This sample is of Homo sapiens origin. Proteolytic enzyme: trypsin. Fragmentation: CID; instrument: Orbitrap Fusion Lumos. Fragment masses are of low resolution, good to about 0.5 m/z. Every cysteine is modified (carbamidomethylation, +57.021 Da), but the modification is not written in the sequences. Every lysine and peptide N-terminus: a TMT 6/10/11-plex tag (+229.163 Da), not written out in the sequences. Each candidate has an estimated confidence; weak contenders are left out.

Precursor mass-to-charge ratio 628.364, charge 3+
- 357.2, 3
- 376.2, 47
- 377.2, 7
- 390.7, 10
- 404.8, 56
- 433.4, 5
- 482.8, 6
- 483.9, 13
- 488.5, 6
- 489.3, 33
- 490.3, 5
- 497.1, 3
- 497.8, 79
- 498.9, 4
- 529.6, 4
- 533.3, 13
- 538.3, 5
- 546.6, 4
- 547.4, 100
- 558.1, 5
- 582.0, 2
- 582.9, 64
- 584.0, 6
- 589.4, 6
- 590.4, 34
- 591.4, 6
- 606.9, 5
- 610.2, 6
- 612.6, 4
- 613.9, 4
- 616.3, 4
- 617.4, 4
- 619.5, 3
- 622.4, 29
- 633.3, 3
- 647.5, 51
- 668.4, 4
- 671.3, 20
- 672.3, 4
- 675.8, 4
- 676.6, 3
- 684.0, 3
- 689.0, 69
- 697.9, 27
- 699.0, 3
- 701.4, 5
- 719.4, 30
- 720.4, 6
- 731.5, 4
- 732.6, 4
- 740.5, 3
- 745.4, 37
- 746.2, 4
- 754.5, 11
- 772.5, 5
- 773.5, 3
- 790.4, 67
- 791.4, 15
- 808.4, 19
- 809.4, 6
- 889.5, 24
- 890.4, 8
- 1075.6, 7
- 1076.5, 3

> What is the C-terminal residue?
Lysine, i.e. K.

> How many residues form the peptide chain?
It contains 12 residues.

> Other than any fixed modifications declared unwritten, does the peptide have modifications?
No modifications to list.

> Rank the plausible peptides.
EQALHWVAETLK (prob. 0.99)

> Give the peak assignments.
b7(2+) 547.4, b6(2+) 497.8, b10-H2O(2+) 689.0, y5 790.4, b8(2+) 582.9, b5(2+) or y8(3+) 404.8, b9(2+) 647.5, y1 376.2, b11-H2O(2+) 745.4, y3 590.4, y2 489.3, y4 719.4, prec-H2O(3+) 622.4, b10(2+) 697.9, y6 889.5, b4 671.3, b5 808.4, b11(2+) 754.5, y6 isotope 890.4, y7 1075.6, y1 isotope 377.2, b5 isotope 809.4, y4 isotope 720.4, y3 isotope 591.4, y8(2+) 606.9, y4-H2O 701.4, y2 isotope 490.3, b4 isotope 672.3

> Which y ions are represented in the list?
y1, y2, y3, y4, y5, y6, y7 and y8.